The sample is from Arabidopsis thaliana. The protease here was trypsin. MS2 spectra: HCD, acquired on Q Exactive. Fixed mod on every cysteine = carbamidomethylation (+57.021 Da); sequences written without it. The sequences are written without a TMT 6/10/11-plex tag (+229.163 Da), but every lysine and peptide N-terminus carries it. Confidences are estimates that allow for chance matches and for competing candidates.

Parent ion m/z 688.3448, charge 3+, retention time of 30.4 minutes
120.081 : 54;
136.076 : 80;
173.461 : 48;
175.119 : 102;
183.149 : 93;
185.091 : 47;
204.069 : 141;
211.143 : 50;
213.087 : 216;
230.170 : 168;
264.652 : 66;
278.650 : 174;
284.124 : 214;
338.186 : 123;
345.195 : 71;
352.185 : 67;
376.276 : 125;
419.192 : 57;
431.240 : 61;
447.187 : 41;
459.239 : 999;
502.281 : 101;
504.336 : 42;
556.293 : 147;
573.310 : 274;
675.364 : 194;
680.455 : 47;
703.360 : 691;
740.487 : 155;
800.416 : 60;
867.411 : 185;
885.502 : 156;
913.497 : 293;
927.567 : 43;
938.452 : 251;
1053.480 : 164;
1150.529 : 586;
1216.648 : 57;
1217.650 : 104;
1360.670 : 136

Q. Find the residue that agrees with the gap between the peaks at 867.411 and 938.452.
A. The distance between the peaks is 71.041, which fits the residue mass of alanine (A), 71.037.

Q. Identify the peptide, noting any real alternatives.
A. DNPFPLPDAYMAAQQR - confident, 99%

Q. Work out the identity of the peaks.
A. 175.119 = y1+ | 431.240 = y3+ | 573.310 = y5+ | 867.411 = y7+ | 938.452 = y8+ | 1053.480 = y9+ | 1150.529 = y10+ | 1360.670 = y12+ | 345.195 = b1+ | 459.239 = b2+ | 556.293 = b3+ | 703.360 = b4+ | 800.416 = b5+ | 913.497 = b6+ | 278.650 = y5-NH3++ | 675.364 = a4+ | 885.502 = a6+ | 183.149 = int PL-CO | 185.091 = int PD-CO | 211.143 = int PL | 213.087 = int PD | 284.124 = int PDA | 447.187 = int PDAY | 120.081 = F immonium | 136.076 = Y immonium | 230.170 = whole tag

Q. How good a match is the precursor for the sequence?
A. Compared with the calculated m/z (688.3454), the error amounts to -0.9 ppm.